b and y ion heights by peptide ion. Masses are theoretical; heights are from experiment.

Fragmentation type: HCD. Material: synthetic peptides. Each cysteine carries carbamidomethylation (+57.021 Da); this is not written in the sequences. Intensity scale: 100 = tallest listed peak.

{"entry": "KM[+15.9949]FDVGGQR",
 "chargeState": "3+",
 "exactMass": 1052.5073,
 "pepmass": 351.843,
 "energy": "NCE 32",
 "ms2": [[175.119, 42, "y1+"], [180.603, 5, "y3++"], [276.138, 8, "b2+"], [303.178, 16, "y2+"], [360.199, 28, "y3+"], [417.220, 100, "y4+"], [423.206, 7, "b3+"], [516.289, 3, "y5+"], [538.233, 34, "b4+"]]}

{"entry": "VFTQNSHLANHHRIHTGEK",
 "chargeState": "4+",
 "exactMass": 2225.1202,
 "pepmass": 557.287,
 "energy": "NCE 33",
 "ms2": [[147.113, 13, "y1+"], [247.144, 22, "b2+"], [276.155, 2, "y2+"], [333.177, 8, "y3+"], [434.225, 15, "y4+"], [489.267, 9, "y8++"], [517.275, 5, "y13+++"], [546.285, 6, "y14+++"], [556.778, 29, "b10++"], [571.283, 8, "y5+"], [584.300, 11, "y15+++"], [614.818, 5, "y10++"], [626.986, 12, "y16+++"], [650.337, 27, "y11++"], [660.668, 100, "y17+++"], [684.367, 6, "y6+"], [706.879, 29, "y12++"], [709.691, 43, "y18+++"], [775.408, 25, "y13++"], [818.924, 27, "y14++"], [840.469, 5, "y7+"], [875.946, 57, "y15++"], [939.975, 11, "y16++"], [977.528, 7, "y8+"], [990.499, 3, "y17++"]]}

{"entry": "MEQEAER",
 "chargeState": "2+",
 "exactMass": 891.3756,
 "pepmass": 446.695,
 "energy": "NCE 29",
 "ms2": [[175.119, 46, "y1+"], [261.090, 21, "b2+"], [504.241, 22, "y4+"], [632.300, 100, "y5+"], [761.342, 65, "y6+"]]}

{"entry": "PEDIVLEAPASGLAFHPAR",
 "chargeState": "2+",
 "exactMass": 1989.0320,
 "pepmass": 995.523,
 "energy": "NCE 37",
 "ms2": [[175.119, 4, "y1+"], [227.103, 16, "b2+"], [246.156, 1, "y2+"], [342.130, 100, "b3+"], [343.209, 13, "y3+"], [455.214, 33, "b4+"], [480.268, 7, "y4+"], [554.282, 11, "b5+"], [627.336, 3, "y5+"], [667.366, 3, "b6+"], [698.373, 3, "y6+"], [796.409, 1, "b7+"], [811.457, 1, "y7+"], [868.479, 3, "y8+"], [955.511, 3, "y9+"], [1026.548, 2, "y10+"], [1123.601, 39, "y11+"], [1194.638, 18, "y12+"], [1323.680, 15, "y13+"], [1436.765, 16, "y14+"], [1535.833, 6, "y15+"], [1648.917, 1, "y16+"]]}

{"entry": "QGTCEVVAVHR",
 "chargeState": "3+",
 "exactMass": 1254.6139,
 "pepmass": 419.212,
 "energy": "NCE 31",
 "ms2": [[156.593, 4, "y2++"], [175.119, 18, "y1+"], [186.087, 1, "b2+"], [206.127, 5, "y3++"], [241.645, 11, "y4++"], [287.135, 5, "b3+"], [291.180, 11, "y5++"], [312.178, 25, "y2+"], [340.714, 3, "y6++"], [405.235, 2, "y7++"], [411.246, 33, "y3+"], [447.166, 6, "b4+"], [482.283, 100, "y4+"], [485.250, 5, "y8++"], [535.774, 1, "y9++"], [541.258, 1, "b10++"], [576.208, 14, "b5+"], [581.352, 58, "y5+"], [675.277, 6, "b6+"], [680.420, 11, "y6+"], [774.345, 1, "b7+"], [809.463, 4, "y7+"], [845.382, 1, "b8+"], [969.493, 1, "y8+"]]}

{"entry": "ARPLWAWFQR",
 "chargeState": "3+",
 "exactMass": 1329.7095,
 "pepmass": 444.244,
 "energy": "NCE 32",
 "ms2": [[175.119, 25, "y1+"], [225.627, 3, "y3++"], [228.146, 16, "b2+"], [303.178, 22, "y2+"], [312.684, 9, "b5++"], [325.198, 4, "b3+"], [348.203, 5, "b6++"], [438.282, 49, "b4+"], [450.246, 100, "y3+"], [624.362, 39, "b5+"], [636.325, 76, "y4+"], [695.399, 49, "b6+"], [707.362, 39, "y5+"], [881.478, 5, "b7+"], [893.442, 3, "y6+"]]}

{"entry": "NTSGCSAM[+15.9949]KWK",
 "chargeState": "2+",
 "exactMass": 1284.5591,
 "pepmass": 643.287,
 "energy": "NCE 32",
 "ms2": [[147.113, 43, "y1+"], [216.098, 100, "b2+"], [303.130, 5, "b3+"], [333.192, 39, "y2+"], [360.151, 4, "b4+"], [461.287, 19, "y3+"], [463.715, 10, "y7++"], [492.225, 19, "y8++"], [535.742, 74, "y9++"], [586.265, 36, "y10++"], [608.323, 13, "y4+"], [679.360, 12, "y5+"], [766.392, 28, "y6+"], [926.422, 18, "y7+"], [953.382, 6, "b9+"], [983.444, 67, "y8+"], [1070.476, 97, "y9+"], [1139.461, 9, "b10+"]]}

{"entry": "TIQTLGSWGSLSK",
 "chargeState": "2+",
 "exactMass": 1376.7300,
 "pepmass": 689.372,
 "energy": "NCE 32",
 "ms2": [[147.113, 5, "y1+"], [215.139, 44, "b2+"], [234.145, 16, "y2+"], [343.198, 21, "b3+"], [347.229, 8, "y3+"], [382.701, 1, "y7++"], [411.211, 1, "y8++"], [434.261, 11, "y4+"], [444.245, 12, "b4+"], [467.753, 3, "y9++"], [491.282, 31, "y5+"], [557.329, 2, "b5+"], [582.306, 1, "y11++"], [638.848, 1, "y12++"], [677.362, 23, "y6+"], [701.383, 1, "b7+"], [764.394, 17, "y7+"], [821.415, 100, "y8+"], [934.499, 39, "y9+"], [944.484, 1, "b9+"], [1035.547, 48, "y10+"], [1163.605, 26, "y11+"]]}

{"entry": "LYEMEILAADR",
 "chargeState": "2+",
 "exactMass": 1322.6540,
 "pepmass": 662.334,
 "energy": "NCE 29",
 "ms2": [[175.119, 21, "y1+"], [277.155, 49, "b2+"], [290.146, 5, "y2+"], [361.183, 18, "y3+"], [406.197, 33, "b3+"], [432.220, 37, "y4+"], [537.238, 4, "b4+"], [545.304, 50, "y5+"], [658.388, 41, "y6+"], [666.280, 8, "b5+"], [779.364, 5, "b6+"], [787.431, 51, "y7+"], [918.471, 69, "y8+"], [1047.514, 100, "y9+"], [1210.577, 13, "y10+"]]}

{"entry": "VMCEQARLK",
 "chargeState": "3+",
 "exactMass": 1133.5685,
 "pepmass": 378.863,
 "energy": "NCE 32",
 "ms2": [[147.113, 27, "y1+"], [231.116, 9, "b2+"], [244.171, 1, "y4++"], [260.197, 14, "y2+"], [308.200, 4, "y5++"], [372.722, 5, "y6++"], [391.147, 1, "b3+"], [416.298, 26, "y3+"], [452.737, 81, "y7++"], [487.335, 63, "y4+"], [518.257, 23, "y8++"], [520.189, 1, "b4+"], [615.394, 100, "y5+"], [744.436, 86, "y6+"], [904.467, 45, "y7+"]]}

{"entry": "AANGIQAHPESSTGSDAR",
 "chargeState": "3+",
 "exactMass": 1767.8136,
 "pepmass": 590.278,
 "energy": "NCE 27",
 "ms2": [[143.081, 28, "b2+"], [175.119, 5, "y1+"], [246.156, 18, "y2+"], [257.124, 6, "b3+"], [314.146, 10, "b4+"], [503.725, 11, "y10++"], [572.255, 25, "y11++"], [607.773, 19, "y12++"], [671.803, 58, "y13++"], [728.345, 26, "y14++"], [756.856, 69, "y15++"], [762.340, 10, "b16++"], [780.348, 7, "y8+"], [813.877, 100, "y16++"], [1006.444, 17, "y10+"]]}

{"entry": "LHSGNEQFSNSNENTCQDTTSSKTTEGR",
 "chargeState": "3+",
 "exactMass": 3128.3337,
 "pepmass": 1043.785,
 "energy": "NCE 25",
 "ms2": [[232.140, 33, "y2+"], [251.150, 100, "b2+"], [338.182, 10, "b3+"], [462.231, 14, "y4+"], [534.270, 35, "y10++"], [563.278, 21, "y5+"], [591.784, 8, "y11++"], [638.289, 8, "b6+"], [691.373, 10, "y6+"], [735.828, 16, "y13++"], [766.348, 17, "b7+"], [786.352, 23, "y14++"], [843.373, 15, "y15++"], [865.437, 17, "y8+"], [907.895, 13, "y16++"], [913.416, 18, "b8+"], [966.485, 14, "y9+"], [1000.448, 23, "b9+"], [1008.432, 16, "y18++"], [1065.454, 13, "y19++"], [1108.970, 26, "y20++"], [1182.504, 23, "y21++"], [1246.533, 22, "y22++"], [1310.618, 11, "y12+"], [1396.587, 18, "y25++"], [1440.103, 92, "y26++"], [1444.609, 9, "b13+"], [1470.649, 10, "y13+"]]}

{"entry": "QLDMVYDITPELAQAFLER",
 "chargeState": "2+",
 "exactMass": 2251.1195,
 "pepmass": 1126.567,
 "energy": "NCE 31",
 "ms2": [[175.119, 12, "y1+"], [242.150, 16, "b2+"], [304.162, 3, "y2+"], [357.177, 48, "b3+"], [417.246, 7, "y3+"], [488.217, 26, "b4+"], [564.314, 8, "y4+"], [587.286, 17, "b5+"], [635.351, 9, "y5+"], [750.349, 3, "b6+"], [763.410, 9, "y6+"], [834.447, 11, "y7+"], [865.376, 6, "b7+"], [947.531, 11, "y8+"], [978.460, 3, "b8+"], [1076.573, 3, "y9+"], [1079.508, 1, "b9+"], [1173.626, 100, "y10+"], [1274.674, 62, "y11+"], [1387.758, 23, "y12+"], [1502.785, 25, "y13+"], [1665.848, 31, "y14+"], [1764.917, 6, "y15+"], [1895.957, 1, "y16+"]]}

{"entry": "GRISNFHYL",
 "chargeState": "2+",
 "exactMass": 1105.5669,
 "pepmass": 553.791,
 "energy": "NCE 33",
 "ms2": [[132.102, 1, "y1+"], [214.130, 2, "b2+"], [295.165, 17, "y2+"], [338.182, 1, "b6++"], [406.712, 57, "b7++"], [414.246, 1, "b4+"], [432.224, 6, "y3+"], [488.243, 12, "b8++"], [528.289, 14, "b5+"], [579.293, 1, "y4+"], [675.357, 100, "b6+"], [693.336, 1, "y5+"], [780.367, 2, "y6+"], [812.416, 42, "b7+"], [893.452, 1, "y7+"]]}